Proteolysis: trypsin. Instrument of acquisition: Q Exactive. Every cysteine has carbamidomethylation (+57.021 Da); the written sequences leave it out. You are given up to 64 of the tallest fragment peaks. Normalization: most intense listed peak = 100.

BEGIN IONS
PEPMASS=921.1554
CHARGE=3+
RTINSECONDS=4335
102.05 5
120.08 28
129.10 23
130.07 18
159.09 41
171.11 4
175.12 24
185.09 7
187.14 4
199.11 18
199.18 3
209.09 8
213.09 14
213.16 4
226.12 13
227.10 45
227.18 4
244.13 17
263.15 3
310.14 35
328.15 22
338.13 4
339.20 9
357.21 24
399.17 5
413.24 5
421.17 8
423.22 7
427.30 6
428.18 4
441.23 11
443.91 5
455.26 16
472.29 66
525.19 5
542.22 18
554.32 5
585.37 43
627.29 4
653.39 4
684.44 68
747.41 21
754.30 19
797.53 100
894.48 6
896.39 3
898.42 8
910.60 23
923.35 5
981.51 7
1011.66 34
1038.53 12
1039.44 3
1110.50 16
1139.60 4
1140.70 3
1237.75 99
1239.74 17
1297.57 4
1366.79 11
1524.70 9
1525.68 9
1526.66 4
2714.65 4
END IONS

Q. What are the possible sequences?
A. DKIPESNNPDWVEPETILVIPSIR, firm, 99%

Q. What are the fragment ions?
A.
- 175.12: y1
- 472.29: y4
- 585.37: y5
- 684.44: y6
- 797.53: y7
- 910.60: y8
- 1011.66: y9
- 1140.70: y10
- 1237.75: y11
- 1366.79: y12
- 244.13: b2
- 357.21: b3
- 1110.50: b10
- 1524.70: b13
- 455.26: y4-NH3
- 226.12: b2-H2O
- 227.10: b2-NH3
- 339.20: b3-H2O
- 185.09: internal PS
- 199.18: internal IL-CO
- 213.09: internal PD
- 213.16: internal LV
- 227.18: internal IL
- 310.14: internal PET-H2O
- 328.15: internal PET
- 399.17: internal PDW
- 428.18: internal PESN
- 441.23: internal PETI
- 542.22: internal PESNN
- 554.32: internal PETIL
- 653.39: internal PETILV
- 102.05: immonium E
- 159.09: immonium W

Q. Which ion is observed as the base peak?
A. m/z 797.53 corresponds to y7, i.e. the last 7 residues (LVIPSIR), charge 1+.

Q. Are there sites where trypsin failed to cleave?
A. Missed cleavages: 1; C-terminal to K2.